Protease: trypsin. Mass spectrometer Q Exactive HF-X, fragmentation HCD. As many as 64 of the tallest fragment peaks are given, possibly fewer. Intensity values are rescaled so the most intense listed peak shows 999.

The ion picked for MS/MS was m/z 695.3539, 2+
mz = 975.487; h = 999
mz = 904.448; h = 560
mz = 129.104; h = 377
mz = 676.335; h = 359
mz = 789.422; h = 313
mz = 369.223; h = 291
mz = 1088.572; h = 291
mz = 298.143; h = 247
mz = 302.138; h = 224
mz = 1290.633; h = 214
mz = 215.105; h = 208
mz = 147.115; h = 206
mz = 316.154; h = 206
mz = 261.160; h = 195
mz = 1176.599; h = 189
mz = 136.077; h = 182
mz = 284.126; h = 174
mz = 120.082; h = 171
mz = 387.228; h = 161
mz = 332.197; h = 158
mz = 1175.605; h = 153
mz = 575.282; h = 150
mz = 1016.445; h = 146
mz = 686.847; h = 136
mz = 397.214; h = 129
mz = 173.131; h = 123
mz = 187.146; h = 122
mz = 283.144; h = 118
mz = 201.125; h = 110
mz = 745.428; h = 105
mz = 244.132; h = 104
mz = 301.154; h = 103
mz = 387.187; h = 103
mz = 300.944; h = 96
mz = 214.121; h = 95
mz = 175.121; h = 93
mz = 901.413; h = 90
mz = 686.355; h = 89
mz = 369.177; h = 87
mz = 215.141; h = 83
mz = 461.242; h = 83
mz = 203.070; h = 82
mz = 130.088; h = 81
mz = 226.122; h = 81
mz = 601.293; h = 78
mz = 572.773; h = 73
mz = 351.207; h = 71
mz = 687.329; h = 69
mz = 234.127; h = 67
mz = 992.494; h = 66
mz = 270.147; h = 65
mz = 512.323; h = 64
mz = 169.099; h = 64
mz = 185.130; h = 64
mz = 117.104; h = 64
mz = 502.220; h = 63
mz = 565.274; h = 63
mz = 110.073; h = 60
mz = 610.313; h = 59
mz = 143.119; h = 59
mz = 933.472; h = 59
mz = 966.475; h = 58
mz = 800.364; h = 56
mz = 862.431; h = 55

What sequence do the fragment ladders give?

At charge 2+, a precursor m/z of 695.3539 gives a neutral mass of 1388.693 Da.

y-ion ladder, read starting at the C-terminus, from H2O plus a proton (19.018):
y1 147.115: +128.097 = K
y2 261.160: +114.045 = N
y3 332.197: +71.037 = A
y4 461.242: +129.045 = E
y5 575.282: +114.040 = N
y6 676.335: +101.053 = T
y7 789.422: +113.087 = L/I
y8 904.448: +115.026 = D
y9 975.487: +71.039 = A
y10 1088.572: +113.085 = L/I
y11 1175.605: +87.033 = S
y12 1290.633: +115.028 = possibly D
What is left from the last y ion to MH+: 99.07 = V

Take a proton (1.007) as the start and read the b series from the N-terminus:
b2 215.105: +214.098 = possibly D + V (order not shown)
b3 302.138: +87.033 = S
b ion 601.293: +299.155 = possibly L/I + W (order not shown)

Reading, N- to C-terminus: V<gap 115.028>SLADLTNEANK (unresolved stretches are given as masses). Leu and Ile weigh the same, so both are written L.

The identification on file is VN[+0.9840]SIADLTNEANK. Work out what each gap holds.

115.028 Da is N[+0.9840], whose residues add up to 115.027.
Whole peptide: calculated 1388.678 Da, measured 1388.693.

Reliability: firm
Ions assigned: 147.12 [y1+] | 261.16 [y2+] | 332.20 [y3+] | 461.24 [y4+] | 575.28 [y5+] | 676.34 [y6+] | 789.42 [y7+] | 904.45 [y8+] | 975.49 [y9+] | 1088.57 [y10+] | 1175.61 [y11+] | 1290.63 [y12+] | 215.11 [b2+] | 302.14 [b3+] | 601.29 [b6+] | 129.10 [y1-H2O+] | 130.09 [y1-NH3+] | 244.13 [y2-NH3+] | 284.13 [b3-H2O+] | 397.21 [b4-H2O+] | 686.36 [prec-H2O++] | 686.85 [prec-NH3++] | 173.13 [internal SI-CO] | 185.13 [internal IA] | 187.15 [internal LT-CO] | 201.13 [internal SI] | 203.07 [internal N[+0.9840]S] | 215.14 [internal LT] | 298.14 [internal N[+0.9840]SI-H2O] | 316.15 [internal N[+0.9840]SI] | 1176.60 [y11+ 13C]